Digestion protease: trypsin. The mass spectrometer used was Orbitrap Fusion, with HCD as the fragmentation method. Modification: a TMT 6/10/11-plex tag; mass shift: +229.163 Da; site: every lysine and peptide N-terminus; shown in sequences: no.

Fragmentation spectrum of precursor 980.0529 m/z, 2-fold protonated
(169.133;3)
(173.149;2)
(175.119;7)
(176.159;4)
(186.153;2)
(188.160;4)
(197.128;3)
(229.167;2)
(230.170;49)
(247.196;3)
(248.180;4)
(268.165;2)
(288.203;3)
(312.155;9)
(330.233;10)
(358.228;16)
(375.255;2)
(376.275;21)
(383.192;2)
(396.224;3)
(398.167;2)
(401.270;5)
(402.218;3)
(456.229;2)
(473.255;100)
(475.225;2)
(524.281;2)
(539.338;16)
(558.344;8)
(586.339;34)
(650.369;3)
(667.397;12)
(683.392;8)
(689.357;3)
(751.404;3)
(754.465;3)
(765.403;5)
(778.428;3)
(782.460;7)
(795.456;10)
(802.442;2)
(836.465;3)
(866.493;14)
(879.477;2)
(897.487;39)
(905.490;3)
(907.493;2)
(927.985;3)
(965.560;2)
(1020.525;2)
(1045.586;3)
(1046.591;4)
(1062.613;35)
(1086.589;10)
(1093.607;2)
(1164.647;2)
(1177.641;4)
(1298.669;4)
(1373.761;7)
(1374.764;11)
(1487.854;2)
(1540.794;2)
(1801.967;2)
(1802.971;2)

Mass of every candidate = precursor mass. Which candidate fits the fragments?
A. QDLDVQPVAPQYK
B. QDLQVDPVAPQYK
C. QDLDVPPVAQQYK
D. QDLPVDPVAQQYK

D.

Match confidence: 99%
Labelled peaks:
- internal PV-CO, 169.13
- internal PV, 197.13
- whole tag, 230.17
- internal PVA, 268.17
- internal PVD, 312.16
- a1, 330.23
- b1, 358.23
- y1, 376.28
- internal DPVA, 383.19
- internal PVAQ, 396.22
- b2-NH3, 456.23
- b2, 473.26
- internal PVAQQ, 524.28
- y2, 539.34
- a3, 558.34
- b3, 586.34
- y3-NH3, 650.37
- y3, 667.40
- b4, 683.39
- a5, 754.47
- y4-NH3, 778.43
- b5, 782.46
- y4, 795.46
- y5, 866.49
- b6-H2O, 879.48
- b6, 897.49
- y6, 965.56
- y7-NH3, 1045.59
- y7-NH3 13C, 1046.59
- y7, 1062.61
- b8, 1093.61
- b9, 1164.65
- y8, 1177.64
- y10, 1373.76
- y10 13C, 1374.76